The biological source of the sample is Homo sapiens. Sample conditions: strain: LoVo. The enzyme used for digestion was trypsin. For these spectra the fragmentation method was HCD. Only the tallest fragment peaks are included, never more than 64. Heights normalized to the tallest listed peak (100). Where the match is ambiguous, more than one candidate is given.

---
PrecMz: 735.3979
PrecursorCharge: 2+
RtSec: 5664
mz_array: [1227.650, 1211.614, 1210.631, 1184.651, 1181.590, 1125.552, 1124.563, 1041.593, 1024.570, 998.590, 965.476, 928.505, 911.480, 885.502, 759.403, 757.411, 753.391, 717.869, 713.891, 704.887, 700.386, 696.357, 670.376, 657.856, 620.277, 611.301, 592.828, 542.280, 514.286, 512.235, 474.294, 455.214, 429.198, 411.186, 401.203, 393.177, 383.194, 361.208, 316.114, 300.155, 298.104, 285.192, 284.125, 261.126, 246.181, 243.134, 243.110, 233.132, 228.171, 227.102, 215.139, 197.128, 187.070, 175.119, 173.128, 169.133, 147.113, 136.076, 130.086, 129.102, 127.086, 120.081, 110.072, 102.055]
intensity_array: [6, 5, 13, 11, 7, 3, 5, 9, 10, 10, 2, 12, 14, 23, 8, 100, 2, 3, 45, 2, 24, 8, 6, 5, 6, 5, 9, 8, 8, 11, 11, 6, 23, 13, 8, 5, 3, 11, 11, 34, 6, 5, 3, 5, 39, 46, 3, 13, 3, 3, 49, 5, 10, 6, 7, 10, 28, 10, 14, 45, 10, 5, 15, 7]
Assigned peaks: y1 +K (147.113) | y2 +V (246.181) | y3 +D (361.208) | y4 +L (474.294) | y6 +PE (700.386) | y7 +G (757.411) | y8 +K[Carbamyl] (928.505) | y9 +L (1041.593) | y11 +GE (1227.650) | b2 +LE (243.134) | b3 +G (300.155) | b4 +E (429.198) | b5 +L (542.280) | y1-H2O (129.102) | y1-NH3 (130.086) | y2-H2O (228.171) | y8-NH3 (911.480) | y9-NH3 (1024.570) | y11-NH3 (1210.631) | b4-H2O (411.186) | b6-NH3 (696.357) | a2 (215.139) | a4 (401.203) | a5 (514.286) | EG internal (187.070) | PE internal (227.102) | GPE internal (284.125) | LK[Carbamyl] internal (285.192) | EGE-H2O internal (298.104) | EGE internal (316.114) | PELD internal (455.214) | Imm-E (102.055)
Proposed peptide: LEGELK[Carbamyl]GPELDVK, probability 99%
Modifications: carbamylation on K6 | Precursor error: +2.7 ppm | Share of listed intensity explained: 69% | Backbone bonds with an ion: 10 of 12 | Protein match: Neuroblast differentiation-associated protein AHNAK (AHNAK, Q09666) | Position in protein: 2337-2349 | Taxon: Homo sapiens | Measured neutral mass: 1468.781 Da